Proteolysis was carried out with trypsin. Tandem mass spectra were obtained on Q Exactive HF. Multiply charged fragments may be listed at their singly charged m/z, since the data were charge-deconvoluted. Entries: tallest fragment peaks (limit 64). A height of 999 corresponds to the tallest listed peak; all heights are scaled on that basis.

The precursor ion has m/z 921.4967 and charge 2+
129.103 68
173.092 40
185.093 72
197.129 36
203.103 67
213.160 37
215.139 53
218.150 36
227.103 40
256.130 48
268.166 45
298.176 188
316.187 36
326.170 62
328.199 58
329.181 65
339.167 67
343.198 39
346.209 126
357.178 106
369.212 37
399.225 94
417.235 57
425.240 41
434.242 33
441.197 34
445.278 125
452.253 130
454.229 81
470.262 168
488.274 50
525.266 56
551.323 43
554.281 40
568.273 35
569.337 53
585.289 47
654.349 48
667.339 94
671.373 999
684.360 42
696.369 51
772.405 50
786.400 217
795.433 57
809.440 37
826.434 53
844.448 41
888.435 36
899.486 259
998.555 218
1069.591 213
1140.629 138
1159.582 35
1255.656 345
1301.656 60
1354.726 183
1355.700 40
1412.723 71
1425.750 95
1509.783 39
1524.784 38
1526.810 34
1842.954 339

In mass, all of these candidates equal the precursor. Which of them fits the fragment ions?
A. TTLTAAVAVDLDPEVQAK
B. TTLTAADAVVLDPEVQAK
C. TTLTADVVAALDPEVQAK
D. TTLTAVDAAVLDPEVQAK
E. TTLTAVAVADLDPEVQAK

D (TTLTAVDAAVLDPEVQAK). Matched b and y ions per candidate: 13 for A, 15 for B, 14 for C, 18 for D and 14 for E.

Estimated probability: 0.99
Peak identities:
129.10 y1-H2O
173.09 internal-TA
185.09 b2-H2O
197.13 internal-TL-H2O
203.10 b2
213.16 internal-VL
215.14 internal-TL
218.15 y2
227.10 internal-PE
298.18 b3-H2O
316.19 b3
326.17 internal-LDP
328.20 y3-H2O
329.18 y3-NH3
339.17 internal-EVQ-H2O
346.21 y3
357.18 internal-EVQ
399.23 b4-H2O
417.24 b4
425.24 internal-VLDP
441.20 internal-DPEV
445.28 y4
454.23 internal-PEVQ
470.26 b5-H2O
488.27 b5
525.27 internal-PEVQA
654.35 y6-NH3
671.37 y6
684.36 b7-H2O
786.40 y7
826.43 b9-H2O
844.45 b9
899.49 y8
998.56 y9
1069.59 y10
1140.63 y11
1255.66 y12
1354.73 y13
1425.75 y14
1509.78 y15-NH3
1526.81 y15